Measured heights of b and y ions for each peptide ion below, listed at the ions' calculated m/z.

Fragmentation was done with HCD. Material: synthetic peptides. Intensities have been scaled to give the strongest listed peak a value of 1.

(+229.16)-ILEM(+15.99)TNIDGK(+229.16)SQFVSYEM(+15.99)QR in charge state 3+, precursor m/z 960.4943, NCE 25
<peaks>
	343.254 <0.100> = b1
	852.932 <1.000> = y12^2+
	910.446 <0.100> = y13^2+
	1026.066 <0.200> = b14^2+
	1175.618 <0.400> = b8
	1269.114 <0.100> = y19^2+
</peaks>

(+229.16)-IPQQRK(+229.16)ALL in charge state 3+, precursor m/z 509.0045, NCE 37
<peaks>
	343.254 <0.833> = b1
	568.366 <0.167> = b3
	591.880 <1.000> = y8^2+
</peaks>

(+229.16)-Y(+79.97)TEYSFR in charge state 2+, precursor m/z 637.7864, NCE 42
<peaks>
	175.119 <1.000> = y1
	322.187 <0.210> = y2
	409.219 <0.190> = y3
	473.200 <0.220> = b1
	572.283 <0.260> = y4
	574.248 <0.160> = b2
	701.325 <0.050> = y5
	703.290 <0.410> = b3
	802.373 <0.080> = y6
	866.353 <0.120> = b4
	953.385 <0.040> = b5
</peaks>

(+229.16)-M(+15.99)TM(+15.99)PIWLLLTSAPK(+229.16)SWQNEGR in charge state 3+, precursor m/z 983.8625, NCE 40
<peaks>
	175.119 <0.420> = y1
	181.095 <0.090> = y3^2+
	232.140 <0.510> = y2
	238.117 <0.040> = y4^2+
	361.183 <0.120> = y3
	377.206 <0.240> = b1
	475.226 <0.150> = y4
	478.253 <0.270> = b2
	603.284 <0.110> = y5
	625.289 <0.520> = b3
	665.857 <0.510> = y9^2+
	701.375 <0.220> = y10^2+
	744.891 <0.180> = y11^2+
	789.364 <0.200> = y6
	795.415 <0.160> = y12^2+
	835.426 <0.360> = b5
	851.957 <0.160> = y13^2+
	876.396 <0.340> = y7
	908.499 <0.170> = y14^2+
	965.041 <0.100> = y15^2+
	1021.505 <0.130> = b6
	1058.081 <0.080> = y16^2+
	1134.589 <0.120> = b7
	1233.654 <0.110> = y8
	1330.707 <1.000> = y9
	1401.744 <0.340> = y10
	1488.776 <0.360> = y11
	1589.823 <0.450> = y12
	1702.907 <0.250> = y13
</peaks>

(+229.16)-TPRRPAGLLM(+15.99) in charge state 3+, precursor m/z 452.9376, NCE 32
<peaks>
	166.053 <0.642> = y1
	279.137 <0.132> = y2
	292.690 <0.038> = b3^2+
	331.218 <0.057> = b1
	370.740 <0.132> = b4^2+
	454.785 <0.038> = b6^2+
	483.296 <0.321> = b7^2+
	513.797 <0.038> = y9^2+
	539.838 <1.000> = b8^2+
	584.372 <0.038> = b3
	596.380 <0.547> = b9^2+
	617.333 <0.019> = y6
</peaks>

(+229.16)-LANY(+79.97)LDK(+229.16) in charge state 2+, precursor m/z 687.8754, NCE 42
<peaks>
	343.254 <0.740> = b1
	376.276 <1.000> = y1
	414.291 <0.330> = b2
	491.303 <0.190> = y2
	528.334 <0.240> = b3
	604.387 <0.110> = y3
	771.364 <0.090> = b4
	847.416 <0.030> = y4
	884.448 <0.030> = b5
	961.459 <0.050> = y5
	999.475 <0.100> = b6
	1032.496 <0.080> = y6
</peaks>

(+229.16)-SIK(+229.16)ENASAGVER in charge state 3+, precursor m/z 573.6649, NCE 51
<peaks>
	175.119 <1.000> = y1
	304.162 <0.080> = y2
	317.202 <0.540> = b1
	394.276 <0.120> = b3^2+
	403.230 <0.030> = y3
	430.286 <0.220> = b2
	458.797 <0.140> = b4^2+
	460.251 <0.120> = y4
	515.818 <0.330> = b5^2+
	531.289 <0.100> = y5
	551.337 <0.150> = b6^2+
	594.853 <0.160> = b7^2+
	618.321 <0.100> = y6
	658.882 <0.040> = b9^2+
	689.358 <0.090> = y7
	787.544 <0.010> = b3
	803.401 <0.120> = y8
	932.443 <0.050> = y9
</peaks>

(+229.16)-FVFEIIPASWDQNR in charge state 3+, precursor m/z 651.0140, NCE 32
<peaks>
	175.119 <0.030> = y1
	289.162 <0.010> = y2
	377.239 <0.020> = b1
	417.220 <0.120> = y3
	476.307 <0.070> = b2
	487.228 <0.390> = y8^2+
	532.247 <0.050> = y4
	543.770 <0.020> = y9^2+
	623.375 <0.090> = b3
	718.327 <0.080> = y5
	752.418 <0.740> = b4
	805.359 <0.250> = y6
	865.502 <0.750> = b5
	876.396 <0.160> = y7
	973.449 <1.000> = y8
	978.586 <0.260> = b6
	1086.533 <0.020> = y9
</peaks>